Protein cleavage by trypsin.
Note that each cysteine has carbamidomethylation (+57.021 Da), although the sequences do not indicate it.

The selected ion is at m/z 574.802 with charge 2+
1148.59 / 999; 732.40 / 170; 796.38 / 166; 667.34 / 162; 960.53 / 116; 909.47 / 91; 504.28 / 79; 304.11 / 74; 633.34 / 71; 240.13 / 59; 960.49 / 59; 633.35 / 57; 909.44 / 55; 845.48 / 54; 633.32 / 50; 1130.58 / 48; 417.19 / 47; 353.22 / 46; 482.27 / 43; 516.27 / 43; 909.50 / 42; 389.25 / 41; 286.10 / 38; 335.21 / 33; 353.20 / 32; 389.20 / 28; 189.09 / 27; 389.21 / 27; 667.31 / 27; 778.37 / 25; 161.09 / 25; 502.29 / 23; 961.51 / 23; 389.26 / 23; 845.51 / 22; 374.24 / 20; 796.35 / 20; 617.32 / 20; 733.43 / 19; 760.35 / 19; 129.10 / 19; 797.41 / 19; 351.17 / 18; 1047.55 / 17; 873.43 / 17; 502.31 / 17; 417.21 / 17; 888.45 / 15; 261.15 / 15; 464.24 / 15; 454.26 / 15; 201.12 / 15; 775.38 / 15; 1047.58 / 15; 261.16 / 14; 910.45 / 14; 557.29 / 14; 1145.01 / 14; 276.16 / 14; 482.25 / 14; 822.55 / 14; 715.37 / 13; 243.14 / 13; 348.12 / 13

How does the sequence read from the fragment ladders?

Since the precursor at m/z 574.802 has charge 2+, its neutral mass is 1147.589 Da.

y ladder (C-terminus first), start = water + proton (19.018):
y2 261.16: +242.14 = possibly E + L/I, or K + N
y3 374.24: +113.08 = L/I
y4 502.29: +128.05 = Q
y5 633.34: +131.05 = M
y6 732.40: +99.06 = V
y7 845.48: +113.08 = L/I
y9 1047.55: +202.07 = possibly A + M, or D + S
MH+ exceeds the last y ion by 101.05, corresponding to T

b ladder, read from the N-terminal end, beginning with a proton (1.007):
b2 189.09: +188.08 = possibly S + T
b3 304.11: +115.02 = D
b4 417.19: +113.08 = L/I
b5 516.27: +99.08 = V
b7 775.38: +259.11 = possibly C(+57.02) + V, or M + Q
b8 888.45: +113.07 = L/I
Going from the last b ion to the whole peptide (MH+ minus water): 242.14 = possibly E + L/I, or K + N

Between the cleavages of b 189.09 and y 1047.55, by the precursor mass: 87.04 = S

Partial sequence: TSDLVMQL(242.14 Da). Any L could be I.

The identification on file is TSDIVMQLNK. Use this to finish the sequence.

242.14: NK, 242.138 by calculation
Its calculated mass is 1147.591 Da, and the precursor gives 1147.589.

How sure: 99%
Labelled peaks: y1-H2O+ 129.10, a2+ 161.09, b2+ 189.09, y2+ 261.16, b3-H2O+ 286.10, b3+ 304.11, y3+ 374.24, b4+ 417.19, y4+ 502.29, b5+ 516.27, y5+ 633.34, y6-NH3+ 715.37, y6+ 732.40, b7+ 775.38, y7+ 845.48, b8+ 888.45, y8+ 960.53, y9+ 1047.55